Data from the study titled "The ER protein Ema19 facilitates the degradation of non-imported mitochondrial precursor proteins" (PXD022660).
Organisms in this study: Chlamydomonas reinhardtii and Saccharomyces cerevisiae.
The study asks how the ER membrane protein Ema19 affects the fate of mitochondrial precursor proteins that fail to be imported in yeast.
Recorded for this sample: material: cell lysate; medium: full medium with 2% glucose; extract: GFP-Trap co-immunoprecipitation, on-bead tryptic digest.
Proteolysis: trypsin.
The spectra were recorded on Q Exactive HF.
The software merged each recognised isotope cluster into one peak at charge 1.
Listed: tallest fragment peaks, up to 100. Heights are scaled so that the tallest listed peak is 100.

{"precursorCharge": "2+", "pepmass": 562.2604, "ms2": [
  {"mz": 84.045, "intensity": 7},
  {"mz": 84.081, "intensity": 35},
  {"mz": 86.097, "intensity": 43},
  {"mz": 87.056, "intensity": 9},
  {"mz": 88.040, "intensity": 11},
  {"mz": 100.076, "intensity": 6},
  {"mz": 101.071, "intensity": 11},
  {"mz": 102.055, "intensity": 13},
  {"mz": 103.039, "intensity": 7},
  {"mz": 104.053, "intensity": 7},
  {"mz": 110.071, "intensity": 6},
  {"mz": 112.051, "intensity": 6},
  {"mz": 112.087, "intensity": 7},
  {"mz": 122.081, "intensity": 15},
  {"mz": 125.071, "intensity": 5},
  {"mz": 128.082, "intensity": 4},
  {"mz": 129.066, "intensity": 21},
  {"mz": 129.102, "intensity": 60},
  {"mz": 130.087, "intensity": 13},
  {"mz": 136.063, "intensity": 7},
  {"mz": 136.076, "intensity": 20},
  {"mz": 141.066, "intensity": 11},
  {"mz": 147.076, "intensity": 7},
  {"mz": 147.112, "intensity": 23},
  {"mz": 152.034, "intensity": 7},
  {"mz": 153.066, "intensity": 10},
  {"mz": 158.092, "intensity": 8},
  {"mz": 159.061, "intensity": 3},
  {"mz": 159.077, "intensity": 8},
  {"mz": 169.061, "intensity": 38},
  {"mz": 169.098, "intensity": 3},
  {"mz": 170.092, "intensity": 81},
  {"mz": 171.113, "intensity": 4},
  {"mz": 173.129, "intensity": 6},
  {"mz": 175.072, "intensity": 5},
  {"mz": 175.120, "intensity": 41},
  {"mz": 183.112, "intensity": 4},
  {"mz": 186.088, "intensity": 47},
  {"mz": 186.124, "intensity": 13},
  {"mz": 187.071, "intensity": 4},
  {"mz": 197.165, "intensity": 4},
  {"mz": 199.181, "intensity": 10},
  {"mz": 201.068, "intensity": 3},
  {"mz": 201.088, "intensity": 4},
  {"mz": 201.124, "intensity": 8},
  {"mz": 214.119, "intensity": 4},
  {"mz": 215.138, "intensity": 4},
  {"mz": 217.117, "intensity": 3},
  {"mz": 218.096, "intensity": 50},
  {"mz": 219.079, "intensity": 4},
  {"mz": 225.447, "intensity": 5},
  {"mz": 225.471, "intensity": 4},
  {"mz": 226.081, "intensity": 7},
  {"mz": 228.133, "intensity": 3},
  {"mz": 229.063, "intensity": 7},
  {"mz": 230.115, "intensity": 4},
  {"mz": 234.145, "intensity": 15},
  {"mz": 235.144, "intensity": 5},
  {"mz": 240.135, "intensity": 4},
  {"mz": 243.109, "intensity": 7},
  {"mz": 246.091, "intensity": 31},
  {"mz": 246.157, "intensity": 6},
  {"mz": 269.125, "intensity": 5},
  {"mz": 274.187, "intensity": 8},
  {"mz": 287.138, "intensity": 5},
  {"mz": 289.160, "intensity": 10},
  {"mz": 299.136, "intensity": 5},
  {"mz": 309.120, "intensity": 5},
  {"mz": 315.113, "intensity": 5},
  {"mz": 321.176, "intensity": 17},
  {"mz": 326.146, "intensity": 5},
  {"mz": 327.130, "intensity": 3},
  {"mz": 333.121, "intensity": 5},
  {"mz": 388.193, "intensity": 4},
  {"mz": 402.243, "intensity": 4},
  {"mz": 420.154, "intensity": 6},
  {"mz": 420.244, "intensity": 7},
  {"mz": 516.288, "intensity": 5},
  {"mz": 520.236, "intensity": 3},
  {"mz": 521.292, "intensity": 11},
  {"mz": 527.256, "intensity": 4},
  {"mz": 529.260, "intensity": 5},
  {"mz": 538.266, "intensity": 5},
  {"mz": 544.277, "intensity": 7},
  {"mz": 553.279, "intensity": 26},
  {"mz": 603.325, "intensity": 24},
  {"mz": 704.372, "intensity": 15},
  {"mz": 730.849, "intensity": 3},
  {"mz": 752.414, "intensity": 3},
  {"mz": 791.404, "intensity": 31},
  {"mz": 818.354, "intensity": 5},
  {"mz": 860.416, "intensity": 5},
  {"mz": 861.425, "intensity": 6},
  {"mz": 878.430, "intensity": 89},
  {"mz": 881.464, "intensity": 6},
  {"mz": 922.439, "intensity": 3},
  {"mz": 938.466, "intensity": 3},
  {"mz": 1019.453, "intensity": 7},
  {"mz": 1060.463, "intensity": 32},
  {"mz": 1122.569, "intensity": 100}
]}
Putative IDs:
1) NMSSTSNINR 0.99
Modified residues: none | Elemental formula: C42H74N16O18S | Calculated monoisotopic mass: 1122.5088 Da | Backbone bonds with an ion: 8 of 9 | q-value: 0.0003 | Source protein: Protein ASI2 (ASI2, P53895) | Precursor neutral mass: 1122.506 Da | Order not shown by the fragments: N1-M2
Annotated peaks: y1 (175.120); y2 (289.160); y3 (402.243); y4 (516.288); y5 (603.325); y6 (704.372); y7 (791.404); y8 (878.430); b2 (246.091); b3 (333.121); b4 (420.154); y1-NH3 (158.092); y8-H2O (860.416); b2-NH3 (229.063); b3-H2O (315.113); a1 (87.056); a2 (218.096); Imm-L/I (86.097); Imm-M (104.053); Imm-R-NH3 (112.087)